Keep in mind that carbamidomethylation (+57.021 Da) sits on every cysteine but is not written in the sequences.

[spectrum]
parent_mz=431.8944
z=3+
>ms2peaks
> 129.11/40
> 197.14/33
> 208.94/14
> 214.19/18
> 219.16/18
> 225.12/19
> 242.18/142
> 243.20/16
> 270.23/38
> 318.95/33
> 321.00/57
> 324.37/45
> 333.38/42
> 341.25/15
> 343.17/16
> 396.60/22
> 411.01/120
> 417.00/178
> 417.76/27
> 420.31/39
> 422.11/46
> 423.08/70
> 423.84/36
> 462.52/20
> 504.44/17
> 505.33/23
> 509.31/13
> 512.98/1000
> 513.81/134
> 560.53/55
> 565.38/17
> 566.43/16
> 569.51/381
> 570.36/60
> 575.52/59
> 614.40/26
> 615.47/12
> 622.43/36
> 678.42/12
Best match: VAVFTENASEVK [more likely than not, 80%]; else other [less likely, 20%]
Observed mass: 1292.661 Da
Annotation:
y1-H2O 129.11
a3 242.18
b3 270.23
b8^2+ 417.00
y9^2+ 512.98

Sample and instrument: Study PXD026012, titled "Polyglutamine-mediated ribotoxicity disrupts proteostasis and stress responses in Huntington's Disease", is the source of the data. Species listed for the study: Homo sapiens and Mus musculus. The sample: method: CID, ion trap MS/MS peak list (MaxQuant). Enzyme: trypsin. Fragment tolerance: 0.5 m/z.